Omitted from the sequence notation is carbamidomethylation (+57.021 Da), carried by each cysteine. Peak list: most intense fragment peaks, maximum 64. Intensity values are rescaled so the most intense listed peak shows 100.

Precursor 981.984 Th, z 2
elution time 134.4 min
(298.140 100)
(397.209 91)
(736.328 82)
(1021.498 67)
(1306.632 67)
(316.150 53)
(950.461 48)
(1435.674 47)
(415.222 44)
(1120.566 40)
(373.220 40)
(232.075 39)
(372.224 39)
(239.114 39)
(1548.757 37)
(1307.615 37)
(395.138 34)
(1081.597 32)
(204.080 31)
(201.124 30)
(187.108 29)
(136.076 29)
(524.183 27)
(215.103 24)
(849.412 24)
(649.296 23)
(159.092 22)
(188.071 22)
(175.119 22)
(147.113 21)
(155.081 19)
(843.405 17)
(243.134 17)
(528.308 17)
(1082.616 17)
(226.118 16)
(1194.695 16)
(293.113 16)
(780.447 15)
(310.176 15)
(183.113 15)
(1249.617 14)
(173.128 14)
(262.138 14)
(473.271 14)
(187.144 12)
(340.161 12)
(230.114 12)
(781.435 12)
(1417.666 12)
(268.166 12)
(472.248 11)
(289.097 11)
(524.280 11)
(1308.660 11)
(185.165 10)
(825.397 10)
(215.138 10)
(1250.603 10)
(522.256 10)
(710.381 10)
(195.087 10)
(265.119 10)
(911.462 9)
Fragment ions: 147.113: y1 +K | 262.138: y2 +N(deam) | 649.296: y5 +CQV | 736.328: y6 +S | 849.412: y7 +I | 950.461: y8 +T | 1021.498: y9 +A | 1120.566: y10 +V | 1249.617: y11 +E | 1306.632: y12 +G | 1435.674: y13 +E | 1548.757: y14 +I | 215.103: b2 +DV | 316.150: b3 +T | 415.222: b4 +V | 528.308: b5 +I | 843.405: b8 +EGE | 1417.666: y13-H2O | 298.140: b3-H2O | 397.209: b4-H2O | 825.397: b8-H2O | 187.108: a2 | 173.128: int VT-CO | 183.113: int VT-H2O | 187.144: int TI-CO | 201.124: int VT | 215.138: int TI | 243.134: int IE | 289.097: int CQ
Plausible peptides: {"DVTVIEGEVATISCQVN(deam)K": 0.98}
Modifications: deamidation on N17; Elemental formula: C82H139N21O32S; Calculated monoisotopic mass: 1961.9616 Da; Explained intensity: 59%; From protein: Cell adhesion molecule 1 (Cadm1, Q8R5M8); Residues: 54-71; Species: Mus musculus; Order not fixed by the main ion series: D1-V2, C14-V16

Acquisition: Sample source (organism): Mus musculus. Conditions of this sample: genotype: wild type. The sample was digested using trypsin. The measurements used Q Exactive Plus as the mass spectrometer and HCD for fragmentation.